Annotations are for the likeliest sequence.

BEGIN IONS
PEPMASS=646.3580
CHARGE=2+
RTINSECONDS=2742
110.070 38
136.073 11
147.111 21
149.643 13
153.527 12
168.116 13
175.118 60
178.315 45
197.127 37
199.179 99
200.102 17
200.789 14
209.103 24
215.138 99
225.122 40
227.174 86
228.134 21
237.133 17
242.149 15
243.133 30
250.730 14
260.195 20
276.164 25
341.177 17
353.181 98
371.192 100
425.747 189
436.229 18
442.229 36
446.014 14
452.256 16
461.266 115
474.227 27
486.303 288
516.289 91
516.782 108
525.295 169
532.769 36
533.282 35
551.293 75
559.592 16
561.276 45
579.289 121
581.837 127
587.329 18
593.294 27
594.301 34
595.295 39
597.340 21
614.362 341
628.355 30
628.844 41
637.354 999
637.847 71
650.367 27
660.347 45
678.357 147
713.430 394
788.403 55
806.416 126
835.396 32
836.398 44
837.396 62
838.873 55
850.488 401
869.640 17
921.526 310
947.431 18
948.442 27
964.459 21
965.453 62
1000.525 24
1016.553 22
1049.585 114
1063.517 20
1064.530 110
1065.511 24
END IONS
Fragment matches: 637.35 is prec-18(2+), 850.49 is y(7), 713.43 is y(6), 614.36 is y(5), 921.53 is y(8), 486.30 is y(4), 425.75 is y(7)(2+), 525.30 is y(9)(2+), 678.36 is b(6), 581.84 is y(10)(2+), 806.42 is b(7), 579.29 is b(5), 461.27 is y(8)(2+), 1049.59 is y(9), 516.78 is y(9)-17(2+), 371.19 is b(3), 215.14 is a(2), 353.18 is b(3)-18, 516.29 is y(9)-18(2+), 551.29 is a(5), 637.85 is prec-17(2+), 175.12 is y(1), 788.40 is b(7)-18, 660.35 is b(6)-18, 561.28 is b(5)-18, 225.12 is b(2)-18, 110.07 is imm H, 442.23 is b(4), 243.13 is b(2), 276.16 is y(2), 209.10 is int. AH, 1016.55 is b(9), 597.34 is y(5)-17, 228.13 is int. VQ, 436.23 is int. QAHV, 200.10 is int. QA, 237.13 is int. HV, 452.26 is y(8)-18(2+), 242.15 is int. LQ
Match: ELQAHVQPITR
How sure: 99%
Elemental formula: C56H94N18O17
Precursor mass error: -2.3 ppm
Bond coverage: 9 of 10
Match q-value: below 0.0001
Measured neutral mass: 1290.701 Da
Cleavage: one end was not made by the enzyme

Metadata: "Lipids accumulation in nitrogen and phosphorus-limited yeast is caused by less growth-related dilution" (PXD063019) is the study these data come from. The study's record names Yarrowia lipolytica and Rhodotorula toruloides. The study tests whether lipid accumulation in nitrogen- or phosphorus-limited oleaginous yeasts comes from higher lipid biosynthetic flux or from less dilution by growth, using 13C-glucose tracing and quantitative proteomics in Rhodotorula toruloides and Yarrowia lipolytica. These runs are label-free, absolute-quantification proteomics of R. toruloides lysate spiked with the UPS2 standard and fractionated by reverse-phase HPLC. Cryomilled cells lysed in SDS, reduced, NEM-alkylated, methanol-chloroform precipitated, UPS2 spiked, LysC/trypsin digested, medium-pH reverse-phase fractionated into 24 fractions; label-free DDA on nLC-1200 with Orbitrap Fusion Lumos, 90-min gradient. Sample conditions: strain: IFO0880; material: cells; method: label-free data-dependent acquisition, Orbitrap Fusion Lumos. Digestion enzyme: trypsin. Fragmentation mode: HCD.